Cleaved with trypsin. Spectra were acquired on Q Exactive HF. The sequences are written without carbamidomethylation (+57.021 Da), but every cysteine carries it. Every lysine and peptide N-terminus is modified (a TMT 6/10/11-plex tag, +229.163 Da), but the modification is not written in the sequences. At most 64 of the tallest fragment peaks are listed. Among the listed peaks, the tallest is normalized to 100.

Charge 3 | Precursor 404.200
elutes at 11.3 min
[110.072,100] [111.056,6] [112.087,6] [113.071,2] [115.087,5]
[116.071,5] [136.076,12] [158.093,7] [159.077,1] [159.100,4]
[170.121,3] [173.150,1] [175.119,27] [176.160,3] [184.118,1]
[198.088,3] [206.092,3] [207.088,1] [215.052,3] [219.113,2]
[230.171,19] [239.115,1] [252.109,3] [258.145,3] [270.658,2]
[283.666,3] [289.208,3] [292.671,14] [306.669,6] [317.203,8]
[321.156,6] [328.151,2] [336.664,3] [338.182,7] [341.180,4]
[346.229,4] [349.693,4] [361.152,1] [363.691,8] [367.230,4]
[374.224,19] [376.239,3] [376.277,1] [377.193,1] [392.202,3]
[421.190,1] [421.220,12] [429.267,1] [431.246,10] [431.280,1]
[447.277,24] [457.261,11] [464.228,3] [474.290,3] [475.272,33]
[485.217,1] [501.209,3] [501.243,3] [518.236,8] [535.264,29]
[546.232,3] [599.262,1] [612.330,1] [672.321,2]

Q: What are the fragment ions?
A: 110.072: H immonium, 112.087: R-17 immonium, 136.076: Y immonium, 158.093: y1-17, 159.077: internal-GT, 175.119: y1, 230.171: tag ion, 239.115: internal-TH, 252.109: internal-HN, 289.208: a1, 306.669: b4^2, 317.203: b1, 321.156: y2-17, 338.182: y2, 346.229: a2, 363.691: b5^2, 374.224: b2, 421.220: y3-64, 447.277: a3, 457.261: b3-18, 475.272: b3, 485.217: y3, 535.264: y4-64, 599.262: y4, 612.330: b4, 672.321: y5-64

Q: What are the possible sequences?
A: SGTHNM(+15.99)YR 0.99